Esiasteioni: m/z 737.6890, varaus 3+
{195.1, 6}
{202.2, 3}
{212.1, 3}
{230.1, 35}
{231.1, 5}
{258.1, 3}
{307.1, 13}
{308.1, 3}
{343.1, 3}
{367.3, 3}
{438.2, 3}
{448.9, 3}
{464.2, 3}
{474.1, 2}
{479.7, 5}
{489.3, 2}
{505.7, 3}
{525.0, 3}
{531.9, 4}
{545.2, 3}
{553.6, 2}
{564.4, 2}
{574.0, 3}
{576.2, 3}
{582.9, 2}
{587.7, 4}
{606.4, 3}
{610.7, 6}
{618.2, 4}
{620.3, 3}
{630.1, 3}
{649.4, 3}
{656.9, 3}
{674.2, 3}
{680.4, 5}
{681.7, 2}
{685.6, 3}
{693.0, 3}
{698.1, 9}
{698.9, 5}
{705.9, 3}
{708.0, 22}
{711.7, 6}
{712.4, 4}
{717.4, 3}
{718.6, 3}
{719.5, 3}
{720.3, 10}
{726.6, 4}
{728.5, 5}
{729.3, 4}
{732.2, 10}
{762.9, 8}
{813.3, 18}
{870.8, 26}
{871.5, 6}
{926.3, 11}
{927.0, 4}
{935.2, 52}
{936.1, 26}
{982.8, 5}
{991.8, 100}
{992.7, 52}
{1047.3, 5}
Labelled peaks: 545.2 y4+; 813.3 y13++; 870.8 y14++ +D; 935.2 y15++ +E; 991.8 y16++ +I; 230.1 b2+ +TQ; 343.1 b3+ +I; 698.1 y17-H2O+++; 202.2 a2+; 926.3 y15-H2O++ or y15-NH3++
Peptide: TQIEDTTSDFDREKLQER (90%)
Formula: C91H147N27O37 | Theoretical neutral mass: 2210.0451 Da | Precursor error: +0.0 ppm | Matched intensity: 46% | Cleavages seen: 5 of 17 | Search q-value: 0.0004 | Protein match: Chaperonin GroEL (groEL, B8I5W0) | Residues: 349-366 | Protein's organism: Ruminiclostridium cellulolyticum | Measured neutral mass: 2210.045 Da

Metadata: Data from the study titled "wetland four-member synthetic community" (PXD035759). Experimental condition: organism: Ruminiclostridium cellulolyticum + Desulfovibrio vulgaris + Methanospirillum hungatei + Methanosaeta concilii; strain: H10 + Hildenborough + JF-1 + GP6; material: cells (quad-culture cell pellet); medium: modified VM medium with 10 g/L cellulose. Enzyme used for proteolysis: trypsin. Fragmentation was carried out by HCD, with LTQ Orbitrap Elite as the instrument. Low-resolution MS/MS; allow 0.5 m/z on fragment masses.